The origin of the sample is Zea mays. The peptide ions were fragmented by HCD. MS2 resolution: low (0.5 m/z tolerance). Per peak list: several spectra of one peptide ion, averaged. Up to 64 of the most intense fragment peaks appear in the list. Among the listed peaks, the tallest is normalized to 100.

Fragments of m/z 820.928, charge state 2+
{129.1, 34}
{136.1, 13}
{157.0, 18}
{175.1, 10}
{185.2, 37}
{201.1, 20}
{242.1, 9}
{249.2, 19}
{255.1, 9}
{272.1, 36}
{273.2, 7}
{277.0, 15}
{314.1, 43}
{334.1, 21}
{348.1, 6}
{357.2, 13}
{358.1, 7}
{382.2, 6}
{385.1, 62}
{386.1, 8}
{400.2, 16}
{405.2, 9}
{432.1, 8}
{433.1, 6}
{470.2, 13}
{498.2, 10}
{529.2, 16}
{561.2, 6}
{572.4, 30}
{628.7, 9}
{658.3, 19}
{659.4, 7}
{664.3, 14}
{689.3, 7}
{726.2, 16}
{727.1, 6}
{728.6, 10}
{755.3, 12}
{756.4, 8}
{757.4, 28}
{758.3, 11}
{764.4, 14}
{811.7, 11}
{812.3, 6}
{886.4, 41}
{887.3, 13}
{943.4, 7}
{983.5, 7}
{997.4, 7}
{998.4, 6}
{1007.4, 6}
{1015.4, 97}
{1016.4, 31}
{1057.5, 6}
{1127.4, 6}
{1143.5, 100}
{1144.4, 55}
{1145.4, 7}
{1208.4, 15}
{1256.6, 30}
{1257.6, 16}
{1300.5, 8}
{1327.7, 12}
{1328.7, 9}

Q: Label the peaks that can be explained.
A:
175.1  y1
272.1  y2
400.2  y3
529.2  y4
658.3  y5
757.4  y6
886.4  y7
1015.4  y8
1143.5  y9
572.4  y9++
1256.6  y10
628.7  y10++
1327.7  y11
664.3  y11++
764.4  y13++
185.2  b2
314.1  b3
385.1  b4
498.2  b5
755.3  b7
983.5  b9
255.1  y2-NH3
382.2  y3-H2O
997.4  y8-H2O
357.2  a4
470.2  a5
157.0  a2 or y1-H2O
811.7  p-H2O++
386.1  b4 13C
659.4  y5 13C
758.3  y6 13C
887.3  y7 13C
1016.4  y8 13C
1144.4  y9 13C
1257.6  y10 13C
1328.7  y11 13C

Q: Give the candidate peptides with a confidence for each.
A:
1. IAEAIKEEVEEQPR [0.99]

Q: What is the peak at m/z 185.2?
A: m/z 185.2 corresponds to b2, i.e. the first 2 residues (IA), charge 1+.

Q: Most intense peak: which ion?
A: m/z 1143.5 = y9; the last 9 residues (KEEVEEQPR), charge 1+.